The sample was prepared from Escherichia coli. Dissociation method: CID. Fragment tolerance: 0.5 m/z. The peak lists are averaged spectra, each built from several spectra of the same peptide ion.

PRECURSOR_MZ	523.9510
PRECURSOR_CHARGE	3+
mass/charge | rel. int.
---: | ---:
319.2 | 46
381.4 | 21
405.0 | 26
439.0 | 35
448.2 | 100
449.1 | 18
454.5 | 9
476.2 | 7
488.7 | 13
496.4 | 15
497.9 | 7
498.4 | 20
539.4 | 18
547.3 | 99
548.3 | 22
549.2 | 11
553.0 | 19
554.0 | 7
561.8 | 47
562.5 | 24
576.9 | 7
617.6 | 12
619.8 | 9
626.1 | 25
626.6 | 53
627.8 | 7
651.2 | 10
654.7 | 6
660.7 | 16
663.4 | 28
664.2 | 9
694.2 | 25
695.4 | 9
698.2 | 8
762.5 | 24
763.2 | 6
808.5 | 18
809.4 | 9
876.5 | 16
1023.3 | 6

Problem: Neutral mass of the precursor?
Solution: Computed: 1568.831 Da. Method: (m/z − 1.00728) × 3.

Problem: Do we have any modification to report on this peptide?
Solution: No, none.

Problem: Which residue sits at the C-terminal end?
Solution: That is arginine (R).

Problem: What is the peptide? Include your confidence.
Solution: LHPTTIVNFVEGSR
Estimated confidence: secure

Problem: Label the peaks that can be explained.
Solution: 319.2 (y3); 405.0 (y7^2); 439.0 (b8^2); 448.2 (y4); 449.1 (y4 13C); 454.5 (y8^2); 547.3 (y5); 548.3 (y5 13C); 553.0 (b10-H2O^2 or y10-NH3^2); 561.8 (b10^2 or y10^2); 626.6 (b11^2); 654.7 (b12^2); 660.7 (y12^2); 663.4 (b6); 698.2 (b13^2); 762.5 (b7); 808.5 (y7); 809.4 (y7 13C); 876.5 (b8)